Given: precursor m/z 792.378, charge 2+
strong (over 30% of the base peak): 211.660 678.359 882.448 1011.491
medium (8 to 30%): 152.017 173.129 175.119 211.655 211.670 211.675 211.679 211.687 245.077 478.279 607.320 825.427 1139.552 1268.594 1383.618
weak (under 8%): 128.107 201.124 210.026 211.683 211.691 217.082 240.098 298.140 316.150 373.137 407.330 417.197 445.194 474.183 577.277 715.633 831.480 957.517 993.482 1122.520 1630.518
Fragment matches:
mz,ion
173.129,a2
175.119,y1
201.124,b2
217.082,int(TD)
245.077,int(DE)
298.140,b3-H2O
316.150,b3
373.137,int(DEQ)
417.197,a4
445.194,b4
474.183,int(TDEQ)
478.279,y4
607.320,y5
678.359,y6
825.427,y7
882.448,y8
993.482,y9-H2O
1011.491,y9
1122.520,y10-NH3
1139.552,y10
1268.594,y11
1383.618,y12
Putative peptide: VTDEQEGFAEGFVR - 0.99
Modified residues: none
Chemical formula: C69H102N18O25
Monoisotopic mass: 1582.7264 Da
Matched intensity: 62%
Backbone bonds with an ion: 10 of 13
Neutral mass: 1582.741 Da
Residues whose order the peaks leave open: V1-T2, G11-V13

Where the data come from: Sample origin: Homo sapiens. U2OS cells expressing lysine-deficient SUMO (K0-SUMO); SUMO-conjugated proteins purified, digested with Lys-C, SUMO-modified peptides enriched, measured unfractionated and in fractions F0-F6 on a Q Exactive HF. Experimental condition: strain: U2OS; material: cells; extract: SUMO-modified peptides enriched; method: Q Exactive HF, fractionated; fraction: fraction 1. These are HCD spectra.